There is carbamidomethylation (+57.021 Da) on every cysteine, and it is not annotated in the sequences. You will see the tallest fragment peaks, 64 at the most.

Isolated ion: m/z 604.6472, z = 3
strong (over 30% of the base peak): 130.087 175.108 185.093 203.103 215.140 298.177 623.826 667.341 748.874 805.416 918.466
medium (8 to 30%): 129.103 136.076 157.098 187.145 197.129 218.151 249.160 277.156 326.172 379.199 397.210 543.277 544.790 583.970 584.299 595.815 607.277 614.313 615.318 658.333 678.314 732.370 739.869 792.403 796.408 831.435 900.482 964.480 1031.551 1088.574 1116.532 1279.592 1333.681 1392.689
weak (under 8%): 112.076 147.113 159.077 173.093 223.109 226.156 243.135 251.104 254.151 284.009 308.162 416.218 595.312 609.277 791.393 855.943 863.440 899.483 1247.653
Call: TTLYSGTGLSVNREN[+0.9840]AK
Match confidence: 0.65
Lower-ranked matches: TTLYSGTGLSVN[+0.9840]RENAK - 0.35
Too few site-determining ions to place the modification firmly.
Taxon: Homo sapiens
Explained peaks under the best match: y1-H2O at 129.103, y1-NH3 at 130.087, imm Y at 136.076, y1 at 147.113, int GT at 159.077, a2 at 175.108, b2-H2O at 185.093, int TL-CO at 187.145, int TL-H2O at 197.129, b2 at 203.103, int TL at 215.140, y2 at 218.151, int YS-CO at 223.109, int LY-CO at 249.160, int YS at 251.104, int LY at 277.156, b3-H2O at 298.177, y7²⁺ at 416.218, y10²⁺ at 544.790, y11²⁺ at 595.312, y11²⁺ 13C at 595.815, y12-NH3²⁺ at 615.318, y12²⁺ at 623.826, y13-H2O²⁺ at 658.333, y13²⁺ at 667.341, y6 at 732.370, y14-H2O²⁺ at 739.869, y14²⁺ at 748.874, y15-H2O²⁺ at 796.408, y15²⁺ at 805.416, y7 at 831.435, y16²⁺ at 855.943, y8 at 918.466, y9 at 1031.551, y10 at 1088.574, y13 at 1333.681

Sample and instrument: This one is from Homo sapiens. Protein digestion was performed with trypsin. Ion dissociation was performed by HCD.